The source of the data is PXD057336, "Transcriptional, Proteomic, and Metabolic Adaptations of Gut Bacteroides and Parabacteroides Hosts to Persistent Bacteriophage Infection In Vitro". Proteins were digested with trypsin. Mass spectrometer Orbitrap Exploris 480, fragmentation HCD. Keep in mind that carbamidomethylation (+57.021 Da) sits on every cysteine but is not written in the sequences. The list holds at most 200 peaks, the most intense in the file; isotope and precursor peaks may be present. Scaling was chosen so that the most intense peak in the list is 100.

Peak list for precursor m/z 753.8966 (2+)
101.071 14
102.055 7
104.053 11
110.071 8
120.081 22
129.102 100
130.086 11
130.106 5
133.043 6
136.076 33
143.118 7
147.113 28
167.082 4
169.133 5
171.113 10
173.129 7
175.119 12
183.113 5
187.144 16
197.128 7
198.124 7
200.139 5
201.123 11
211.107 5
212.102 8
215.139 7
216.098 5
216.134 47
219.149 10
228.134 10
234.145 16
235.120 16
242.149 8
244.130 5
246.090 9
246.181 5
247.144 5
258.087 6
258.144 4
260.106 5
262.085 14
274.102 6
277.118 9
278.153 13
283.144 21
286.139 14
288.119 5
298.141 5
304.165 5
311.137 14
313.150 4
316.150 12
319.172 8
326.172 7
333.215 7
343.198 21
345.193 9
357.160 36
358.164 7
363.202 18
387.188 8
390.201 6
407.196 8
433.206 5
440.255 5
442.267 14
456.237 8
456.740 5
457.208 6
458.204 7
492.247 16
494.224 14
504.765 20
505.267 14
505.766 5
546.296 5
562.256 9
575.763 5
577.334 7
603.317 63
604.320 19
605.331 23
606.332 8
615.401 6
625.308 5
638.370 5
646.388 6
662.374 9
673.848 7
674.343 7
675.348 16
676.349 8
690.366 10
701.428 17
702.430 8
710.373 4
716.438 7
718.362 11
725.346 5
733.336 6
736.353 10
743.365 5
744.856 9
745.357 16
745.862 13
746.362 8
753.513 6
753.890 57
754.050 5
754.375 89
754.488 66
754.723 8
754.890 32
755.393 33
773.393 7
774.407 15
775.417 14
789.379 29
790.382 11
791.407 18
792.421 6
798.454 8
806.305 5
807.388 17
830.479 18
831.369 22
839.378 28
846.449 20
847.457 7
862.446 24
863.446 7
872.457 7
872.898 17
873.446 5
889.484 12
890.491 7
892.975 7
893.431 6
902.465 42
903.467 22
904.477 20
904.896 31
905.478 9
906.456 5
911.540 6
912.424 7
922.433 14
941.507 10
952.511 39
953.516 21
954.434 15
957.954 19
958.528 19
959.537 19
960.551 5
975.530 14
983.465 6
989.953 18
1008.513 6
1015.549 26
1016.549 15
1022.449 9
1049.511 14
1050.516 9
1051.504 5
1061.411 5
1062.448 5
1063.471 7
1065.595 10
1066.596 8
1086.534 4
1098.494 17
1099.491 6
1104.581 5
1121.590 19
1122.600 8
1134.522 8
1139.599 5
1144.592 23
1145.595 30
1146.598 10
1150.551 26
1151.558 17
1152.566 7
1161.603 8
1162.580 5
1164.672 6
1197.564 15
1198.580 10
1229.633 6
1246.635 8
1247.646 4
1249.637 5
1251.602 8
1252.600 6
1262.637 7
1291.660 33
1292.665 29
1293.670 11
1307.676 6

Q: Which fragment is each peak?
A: [(147.113, "y1 +K"), (278.153, "y2 +M"), (407.196, "y3 +E"), (603.317, "y5 +PV"), (789.379, "y7 +AD"), (902.465, "y8 +I"), (1015.549, "y9 +I"), (1144.592, "y10 +E"), (1291.660, "y11 +F"), (216.134, "b2 +SK"), (363.202, "b3 +F"), (492.247, "b4 +E"), (605.331, "b5 +I"), (1229.633, "b11"), (129.102, "y1-H2O"), (130.086, "y1-NH3"), (198.124, "b2-H2O"), (345.193, "b3-H2O"), (577.334, "a5"), (326.172, "int(PVE)"), (390.201, "int(FEI)"), (457.208, "int(PVEM)"), (102.055, "imm. E"), (104.053, "imm. M"), (120.081, "imm. F"), (130.106, "y1-H2O isotope"), (604.320, "y5 isotope"), (606.332, "b5 isotope"), (790.382, "y7 isotope"), (903.467, "y8 isotope"), (904.477, "y8 2nd isotope"), (905.478, "y8 3rd isotope"), (1016.549, "y9 isotope"), (1145.595, "y10 isotope"), (1146.598, "y10 2nd isotope"), (1292.665, "y11 isotope"), (1293.670, "y11 2nd isotope")]

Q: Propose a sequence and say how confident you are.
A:
1. SKFEIIADPVEMK - 0.99

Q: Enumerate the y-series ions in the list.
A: y1, y2, y3, y5, y7, y8, y9, y10 and y11.

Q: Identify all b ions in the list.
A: b2, b3, b4, b5 and b11.